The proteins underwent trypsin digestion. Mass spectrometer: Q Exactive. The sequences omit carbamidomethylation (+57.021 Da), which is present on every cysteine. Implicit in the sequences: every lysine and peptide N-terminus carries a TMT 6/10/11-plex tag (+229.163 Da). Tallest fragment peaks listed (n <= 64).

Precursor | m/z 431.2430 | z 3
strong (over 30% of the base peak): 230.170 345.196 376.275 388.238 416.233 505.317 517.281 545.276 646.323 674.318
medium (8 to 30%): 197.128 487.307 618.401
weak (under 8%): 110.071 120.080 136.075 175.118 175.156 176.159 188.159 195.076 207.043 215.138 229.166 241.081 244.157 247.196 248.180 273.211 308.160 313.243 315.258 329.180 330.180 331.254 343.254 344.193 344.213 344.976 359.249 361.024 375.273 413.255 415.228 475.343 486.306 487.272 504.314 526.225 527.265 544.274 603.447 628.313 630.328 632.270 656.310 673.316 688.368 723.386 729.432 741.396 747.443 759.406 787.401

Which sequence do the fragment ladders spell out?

Converting the precursor at m/z 431.2430 (3+) to neutral mass gives 1290.707 Da.

For the y series, read from the C-terminus and start from water plus a proton (19.018):
y1 376.275: +357.257 = K(+229.16)
y2 505.317: +129.042 = E
y3 618.401: +113.084 = L/I
y4 747.443: +129.042 = E
Delta (MH+ - last y): 544.27 = perhaps E + W, after taking off the terminal +229.16 (order unknown)

b series, N-terminal end first, starting from the mass of a proton (1.007):
b1 345.196: +344.189 = D with the terminal +229.16
b2 416.233: +71.037 = A
b3 545.276: +129.043 = E
b4 674.318: +129.042 = E
b5 787.401: +113.083 = L/I
Last b -> MH+ - H2O (whole peptide): 486.30 = perhaps E + K(+229.16) (order unknown)

Match = DAEELEK, mass (calc.) = 1290.707 Da. These steps cannot tell L from I.

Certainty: confident, 99%
Fragment matches: 230.170 [tag ion], 244.157 [y2-H2O++], 345.196 [b1], 359.249 [y1-NH3], 376.275 [y1], 388.238 [a2], 416.233 [b2], 487.307 [y2-H2O], 505.317 [y2], 517.281 [a3], 527.265 [b3-H2O], 545.276 [b3], 618.401 [y3], 646.323 [a4], 656.310 [b4-H2O], 674.318 [b4], 729.432 [y4-H2O], 747.443 [y4], 759.406 [a5], 787.401 [b5]